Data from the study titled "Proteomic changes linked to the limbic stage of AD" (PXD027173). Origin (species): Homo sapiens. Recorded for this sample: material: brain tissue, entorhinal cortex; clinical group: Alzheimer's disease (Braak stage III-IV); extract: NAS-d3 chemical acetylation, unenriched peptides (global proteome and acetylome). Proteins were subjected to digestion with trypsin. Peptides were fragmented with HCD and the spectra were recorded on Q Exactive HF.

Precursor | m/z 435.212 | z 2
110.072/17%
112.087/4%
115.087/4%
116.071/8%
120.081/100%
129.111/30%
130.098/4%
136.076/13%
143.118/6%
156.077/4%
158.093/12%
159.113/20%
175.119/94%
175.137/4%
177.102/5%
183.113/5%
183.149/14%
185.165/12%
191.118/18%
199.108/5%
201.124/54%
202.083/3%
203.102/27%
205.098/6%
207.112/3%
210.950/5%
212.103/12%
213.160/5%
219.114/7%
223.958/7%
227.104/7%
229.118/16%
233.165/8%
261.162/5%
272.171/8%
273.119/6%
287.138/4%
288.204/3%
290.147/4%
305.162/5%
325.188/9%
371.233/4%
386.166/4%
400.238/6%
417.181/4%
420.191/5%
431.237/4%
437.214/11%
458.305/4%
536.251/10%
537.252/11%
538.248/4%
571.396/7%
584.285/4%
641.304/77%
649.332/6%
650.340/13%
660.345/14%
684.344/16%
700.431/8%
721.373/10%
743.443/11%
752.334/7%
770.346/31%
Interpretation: VEGFFDR, 99%
Formula: C40H56N10O12 | Calculated mass: 868.4079 Da | Matched intensity: 51% | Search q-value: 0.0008 | Neutral mass: 868.409 Da
Fragment matches: 120.081 = imm F; 175.119 = y1; 641.304 = y5; 201.124 = a2; 770.346 = y6; 229.118 = b2; 158.093 = y1-NH3; 437.214 = y3; 752.334 = y6-H2O; 205.098 = internal GF; 273.119 = y2-NH3; 420.191 = y3-NH3; 177.102 = internal GF-CO; 290.147 = y2; 112.087 = imm R-NH3; 584.285 = y4